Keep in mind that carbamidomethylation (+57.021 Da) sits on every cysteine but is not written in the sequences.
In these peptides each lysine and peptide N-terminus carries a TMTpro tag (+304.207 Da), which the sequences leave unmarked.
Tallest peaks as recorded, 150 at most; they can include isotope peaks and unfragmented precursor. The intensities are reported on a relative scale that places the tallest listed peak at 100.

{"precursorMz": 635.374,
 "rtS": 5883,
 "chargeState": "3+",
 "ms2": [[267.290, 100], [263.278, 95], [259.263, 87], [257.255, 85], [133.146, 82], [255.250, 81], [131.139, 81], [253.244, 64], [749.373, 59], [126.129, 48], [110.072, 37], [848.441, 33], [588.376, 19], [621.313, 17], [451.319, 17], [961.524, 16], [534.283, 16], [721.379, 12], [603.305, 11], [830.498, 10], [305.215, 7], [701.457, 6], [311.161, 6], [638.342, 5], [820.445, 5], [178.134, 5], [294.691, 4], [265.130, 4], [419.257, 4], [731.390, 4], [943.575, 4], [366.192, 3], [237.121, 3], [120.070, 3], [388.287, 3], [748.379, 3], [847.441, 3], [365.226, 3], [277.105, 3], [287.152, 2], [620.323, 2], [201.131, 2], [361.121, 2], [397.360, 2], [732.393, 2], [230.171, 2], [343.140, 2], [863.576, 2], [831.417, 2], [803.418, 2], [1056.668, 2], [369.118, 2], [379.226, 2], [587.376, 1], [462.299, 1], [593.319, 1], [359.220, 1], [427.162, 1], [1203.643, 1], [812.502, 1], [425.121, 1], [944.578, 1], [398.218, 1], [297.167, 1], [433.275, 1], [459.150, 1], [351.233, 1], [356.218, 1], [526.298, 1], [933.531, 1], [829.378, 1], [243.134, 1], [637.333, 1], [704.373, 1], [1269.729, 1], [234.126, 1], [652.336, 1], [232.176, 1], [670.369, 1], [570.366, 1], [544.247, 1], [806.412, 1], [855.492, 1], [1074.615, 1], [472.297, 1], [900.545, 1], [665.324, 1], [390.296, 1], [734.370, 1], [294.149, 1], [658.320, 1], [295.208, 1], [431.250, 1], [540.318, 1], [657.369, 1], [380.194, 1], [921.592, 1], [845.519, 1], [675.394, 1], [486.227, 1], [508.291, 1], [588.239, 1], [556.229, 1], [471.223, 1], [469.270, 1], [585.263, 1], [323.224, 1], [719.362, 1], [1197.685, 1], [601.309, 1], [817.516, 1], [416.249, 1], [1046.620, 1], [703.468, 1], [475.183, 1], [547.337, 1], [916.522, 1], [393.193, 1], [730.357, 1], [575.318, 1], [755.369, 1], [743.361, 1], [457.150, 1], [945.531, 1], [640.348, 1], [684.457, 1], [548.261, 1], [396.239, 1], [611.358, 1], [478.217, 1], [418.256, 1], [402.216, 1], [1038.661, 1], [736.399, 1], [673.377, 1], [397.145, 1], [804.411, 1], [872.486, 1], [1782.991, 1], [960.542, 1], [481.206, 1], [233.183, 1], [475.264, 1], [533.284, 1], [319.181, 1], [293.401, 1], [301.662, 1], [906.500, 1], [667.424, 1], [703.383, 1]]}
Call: NDSQVLIELHK
Probability correct: 0.99
Other possibilities: nothing close
Formula: C72[13C]14H144N18[15N]4O25
Theoretical neutral mass: 1903.1024 Da
Intensity explained: 44%
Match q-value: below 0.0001
Observed mass: 1903.100 Da
Order taken from the database: none
Peak identities:
110.072	imm H
126.129	tag reporter
131.139	tag reporter
133.146	tag reporter
294.691	y2++
305.215	cleaved tag
351.233	y3++
356.218	int. LIE
380.194	int. ELH
419.257	b1+
451.319	y1+
472.297	y5++
534.283	b2+
570.366	y2-H2O+
588.376	y2+
593.319	a3+
603.305	b3-H2O+
621.313	b3+
701.457	y3+
721.379	a4+
749.373	b4+
812.502	y4-H2O+
820.445	a5+
830.498	y4+
831.417	b5-NH3+
848.441	b5+
933.531	a6+
943.575	y5+
944.578	y5+ isotope
961.524	b6+
1038.661	y6-H2O+
1056.668	y6+
1074.615	b7+
1203.643	b8+

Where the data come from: Material from Cricetulus griseus was analysed. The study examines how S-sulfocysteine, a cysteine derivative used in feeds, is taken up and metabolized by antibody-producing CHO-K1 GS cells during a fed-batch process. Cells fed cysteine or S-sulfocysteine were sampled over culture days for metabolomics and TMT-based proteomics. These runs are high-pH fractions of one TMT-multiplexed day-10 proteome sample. Recorded for this sample: run type: fraction series; strain: CHO-K1 GS; material: cells; extract: tryptic peptides, high pH reversed-phase fraction; fraction: fraction 3. Peptides were generated by digestion with trypsin. MS instrument: timsTOF Pro.